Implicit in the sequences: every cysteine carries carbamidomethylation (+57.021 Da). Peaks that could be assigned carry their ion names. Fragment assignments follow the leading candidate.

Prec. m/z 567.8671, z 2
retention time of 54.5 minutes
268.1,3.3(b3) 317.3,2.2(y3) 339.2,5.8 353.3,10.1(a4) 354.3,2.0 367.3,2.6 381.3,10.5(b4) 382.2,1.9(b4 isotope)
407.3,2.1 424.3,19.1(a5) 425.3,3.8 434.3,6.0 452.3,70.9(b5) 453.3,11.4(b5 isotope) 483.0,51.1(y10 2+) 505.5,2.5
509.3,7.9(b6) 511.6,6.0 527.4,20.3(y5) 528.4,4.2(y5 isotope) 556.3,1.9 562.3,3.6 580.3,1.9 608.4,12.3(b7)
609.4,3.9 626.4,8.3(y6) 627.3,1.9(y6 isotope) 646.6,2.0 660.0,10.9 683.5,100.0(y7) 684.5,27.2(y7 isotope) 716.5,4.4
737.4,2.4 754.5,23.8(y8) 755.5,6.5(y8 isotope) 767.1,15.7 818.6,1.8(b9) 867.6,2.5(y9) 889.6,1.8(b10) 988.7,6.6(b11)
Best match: LGPLAGVPIAVK [99%]
Modifications: none; Elemental formula: C54H95N13O13; Calculated monoisotopic mass: 1133.7172 Da; Precursor error: +2.1 ppm; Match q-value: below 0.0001; Residues whose order the peaks leave open: L1-G2, P8-I9

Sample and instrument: The specimen is from Cutibacterium granulosum DSM 20700. Cleavage enzyme: trypsin. Instrument: Orbitrap Fusion Lumos; fragmentation: CID. Fragment masses are of low resolution, good to about 0.5 m/z.